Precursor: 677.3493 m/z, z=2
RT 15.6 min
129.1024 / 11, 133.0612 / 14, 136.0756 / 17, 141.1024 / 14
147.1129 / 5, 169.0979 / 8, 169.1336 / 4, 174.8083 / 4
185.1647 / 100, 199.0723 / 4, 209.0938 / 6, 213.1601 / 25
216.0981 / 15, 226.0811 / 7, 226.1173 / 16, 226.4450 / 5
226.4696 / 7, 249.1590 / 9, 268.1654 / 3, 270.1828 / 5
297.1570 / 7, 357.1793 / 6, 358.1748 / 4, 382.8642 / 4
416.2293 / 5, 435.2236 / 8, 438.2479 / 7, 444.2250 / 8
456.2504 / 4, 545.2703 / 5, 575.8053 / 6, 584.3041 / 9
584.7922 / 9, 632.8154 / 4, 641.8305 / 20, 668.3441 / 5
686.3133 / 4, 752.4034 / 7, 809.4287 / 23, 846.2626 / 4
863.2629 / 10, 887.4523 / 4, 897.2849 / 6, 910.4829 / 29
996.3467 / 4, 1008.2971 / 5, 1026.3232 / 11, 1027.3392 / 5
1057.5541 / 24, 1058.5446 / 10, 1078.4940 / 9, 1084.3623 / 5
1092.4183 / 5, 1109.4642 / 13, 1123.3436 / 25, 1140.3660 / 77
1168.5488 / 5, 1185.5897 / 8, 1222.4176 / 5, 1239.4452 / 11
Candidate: APQFTGGGTVHGPK, probability 99%
PTMs: none
Molecular formula: C60H92N18O18
Theoretical neutral mass: 1352.6837 Da
Precursor error: +0.3 ppm
Cleavages seen: 8 of 13
Observed mass: 1352.684 Da
Fragment ions:
y1 147.1129
y4 438.2479
y8 752.4034
y9 809.4287
y10 910.4829
y11 1057.5541
y12 1185.5897
y13^2 641.8305
b2 169.0979
b3 297.1570
b4 444.2250
b5 545.2703
y1-H2O 129.1024
y12-H2O^2 584.3041
y12-NH3^2 584.7922
a2 141.1024
a4 416.2293
parent-H2O^2 668.3441
TGG internal 216.0981

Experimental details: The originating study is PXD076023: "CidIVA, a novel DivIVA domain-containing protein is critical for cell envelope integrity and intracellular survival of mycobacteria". The sample: organism: Mycobacterium smegmatis; material: cell lysate immunoprecipitate; treatment: anti-FLAG pull-down; time: 12 h growth. Enzyme: trypsin. Acquisition: HCD on orbitrap.